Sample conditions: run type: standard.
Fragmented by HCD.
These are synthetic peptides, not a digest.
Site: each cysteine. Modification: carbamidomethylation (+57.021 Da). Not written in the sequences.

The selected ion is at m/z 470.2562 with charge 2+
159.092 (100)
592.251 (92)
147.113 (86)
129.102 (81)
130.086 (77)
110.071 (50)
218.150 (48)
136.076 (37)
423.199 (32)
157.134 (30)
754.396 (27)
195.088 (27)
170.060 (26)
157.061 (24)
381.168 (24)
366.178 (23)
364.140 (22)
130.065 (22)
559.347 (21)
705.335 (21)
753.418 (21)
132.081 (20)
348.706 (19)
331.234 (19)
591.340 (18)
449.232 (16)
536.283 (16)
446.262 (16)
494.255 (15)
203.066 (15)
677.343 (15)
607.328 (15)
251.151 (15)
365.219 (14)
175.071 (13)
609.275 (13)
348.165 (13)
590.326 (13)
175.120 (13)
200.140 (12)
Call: WGHLDLAK
Chance of being right: 99%
PTMs: none
Molecular formula: C44H66N12O11
Mass error: +0.5 ppm
Explained intensity: 57%
Backbone bonds with an ion: 6 of 7
Marked peaks:
m/z 147.11: y1
m/z 218.15: y2
m/z 331.23: y3
m/z 446.26: y4
m/z 559.35: y5
m/z 348.71: y6++
m/z 381.17: b3
m/z 494.26: b4
m/z 609.28: b5
m/z 129.10: y1-H2O
m/z 130.09: y1-NH3
m/z 200.14: y2-H2O
m/z 195.09: int(GH)
m/z 251.15: int(HL)
m/z 366.18: int(HLD)
m/z 423.20: int(GHLD)
m/z 110.07: imm. H
m/z 159.09: imm. W